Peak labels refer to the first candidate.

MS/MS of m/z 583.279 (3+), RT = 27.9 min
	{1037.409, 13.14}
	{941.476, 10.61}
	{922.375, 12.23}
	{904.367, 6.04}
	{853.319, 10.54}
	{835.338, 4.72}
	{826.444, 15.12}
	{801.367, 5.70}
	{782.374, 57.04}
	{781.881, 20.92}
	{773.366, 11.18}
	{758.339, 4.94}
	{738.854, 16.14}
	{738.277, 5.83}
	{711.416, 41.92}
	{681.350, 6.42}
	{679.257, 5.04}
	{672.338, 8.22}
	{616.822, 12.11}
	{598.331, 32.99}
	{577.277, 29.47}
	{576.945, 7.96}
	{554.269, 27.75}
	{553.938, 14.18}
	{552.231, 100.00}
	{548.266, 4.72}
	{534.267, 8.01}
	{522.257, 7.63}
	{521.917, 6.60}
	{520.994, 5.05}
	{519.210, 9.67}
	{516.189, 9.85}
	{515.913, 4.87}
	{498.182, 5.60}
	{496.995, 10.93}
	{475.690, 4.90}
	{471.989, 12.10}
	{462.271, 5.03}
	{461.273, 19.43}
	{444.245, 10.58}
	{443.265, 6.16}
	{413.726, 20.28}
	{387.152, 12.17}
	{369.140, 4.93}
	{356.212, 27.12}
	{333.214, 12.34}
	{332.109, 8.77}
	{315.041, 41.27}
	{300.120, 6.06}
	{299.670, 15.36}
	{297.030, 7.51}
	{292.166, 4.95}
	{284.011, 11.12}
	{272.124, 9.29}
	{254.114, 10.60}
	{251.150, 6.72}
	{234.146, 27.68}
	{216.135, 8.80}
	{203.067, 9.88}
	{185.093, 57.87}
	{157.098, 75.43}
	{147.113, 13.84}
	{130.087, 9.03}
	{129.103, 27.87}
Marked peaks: 147.113 = y1+, 234.146 = y2+, 333.214 = y3+, 461.273 = y4+, 598.331 = y5+, 299.670 = y5++, 711.416 = y6+, 356.212 = y6++, 826.444 = y7+, 413.726 = y7++, 941.476 = y8+, 616.822 = y10++, 738.854 = y12++, 782.374 = y13++, 521.917 = y13+++, 554.269 = y14+++, 185.093 = b2+, 272.124 = b3+, 387.152 = b4+, 679.257 = b6+, 922.375 = b8+, 1037.409 = b9+, 519.210 = b9++, 801.367 = b14++, 129.103 = y1-H2O+, 130.087 = y1-NH3+, 216.135 = y2-H2O+, 443.265 = y4-H2O+, 444.245 = y4-NH3+, 672.338 = y11-H2O++, 773.366 = y13-H2O++, 254.114 = b3-H2O+, 369.140 = b4-H2O+, 498.182 = b5-H2O+, 904.367 = b8-H2O+, 157.098 = a2+, 577.277 = p-H2O+++, 203.067 = internal SD, 251.150 = internal LH, 292.166 = internal YK, 300.120 = internal PSD, 332.109 = internal SDE
Call: SPSDEYKDN[Deamidated]LHQVSK
Certainty: 99%
PTMs: deamidation on N9 | Bonds covered: 14 of 14 | Measured neutral mass: 1746.815 Da

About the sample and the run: organism=Homo sapiens. Proteins were digested with trypsin. Fragmentation mode: HCD.